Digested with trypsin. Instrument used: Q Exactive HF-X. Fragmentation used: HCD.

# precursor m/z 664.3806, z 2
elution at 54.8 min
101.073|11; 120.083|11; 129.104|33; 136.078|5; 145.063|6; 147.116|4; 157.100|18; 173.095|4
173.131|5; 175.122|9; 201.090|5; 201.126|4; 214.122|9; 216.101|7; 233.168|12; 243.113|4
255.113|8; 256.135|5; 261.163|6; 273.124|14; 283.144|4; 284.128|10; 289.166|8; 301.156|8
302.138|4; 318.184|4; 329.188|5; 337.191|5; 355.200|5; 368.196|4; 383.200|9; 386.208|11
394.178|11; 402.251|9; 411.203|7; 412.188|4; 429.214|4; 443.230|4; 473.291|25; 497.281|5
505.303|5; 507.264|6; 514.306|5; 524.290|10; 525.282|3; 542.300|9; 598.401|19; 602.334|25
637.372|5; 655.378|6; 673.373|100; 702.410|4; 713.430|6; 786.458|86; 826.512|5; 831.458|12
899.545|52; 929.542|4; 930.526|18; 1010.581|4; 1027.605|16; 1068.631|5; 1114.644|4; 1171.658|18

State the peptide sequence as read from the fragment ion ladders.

At charge 2+, a precursor m/z of 664.3806 gives a neutral mass of 1326.747 Da.

y series read C-terminus first; origin at water plus a proton (19.018):
y1 175.122: +156.104 = R
y2 289.166: +114.044 = N
y3 402.251: +113.085 = L/I
y4 473.291: +71.040 = A
y5 602.334: +129.043 = E
y6 673.373: +71.039 = A
y7 786.458: +113.085 = L/I
y8 899.545: +113.087 = L/I
y9 1027.605: +128.060 = Q
y10 1114.644: +87.039 = S
y11 1171.658: +57.014 = G
Step from the final y ion to the whole peptide (MH+): 156.10 = a gap that could be R, or G + V

b ladder from the N-terminus, baseline proton = 1.007:
b 157.100: +156.093 = a gap that could be R, or G + V
b 214.122: +57.022 = G
b 301.156: +87.034 = S
b 429.214: +128.058 = Q
b 542.300: +113.086 = L/I

Reading, N- to C-terminus: [156.093]GSQLLAEALNR (unresolved stretches are given as masses). Mass does not tell L from I, so L stands for either.

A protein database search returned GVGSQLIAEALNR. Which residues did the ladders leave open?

156.093: GV, 156.090 by calculation
Calculated mass 1326.726 Da; observed 1326.747 Da.

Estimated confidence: secure
Explained peaks: immonium Q = 101.073, a2 = 129.104, internal GS = 145.063, b2 = 157.100, internal AE-CO = 173.095, y1 = 175.122, internal AE = 201.090, b3 = 214.122, internal SQ = 216.101, internal GSQ-H2O = 255.113, internal GSQ = 273.124, b4-H2O = 283.144, y2 = 289.166, b4 = 301.156, internal SQL = 329.188, y6^2 = 337.191, internal GSQL = 386.208, y3 = 402.251, b5-H2O = 411.203, b5-NH3 = 412.188, b5 = 429.214, y4 = 473.291, y9-H2O^2 = 505.303, y9^2 = 514.306, b6-H2O = 524.290, b6 = 542.300, y5 = 602.334, b7-H2O = 637.372, y6 = 673.373, y7 = 786.458, y8 = 899.545, y9-NH3 = 1010.581, y9 = 1027.605, y10 = 1114.644, y11 = 1171.658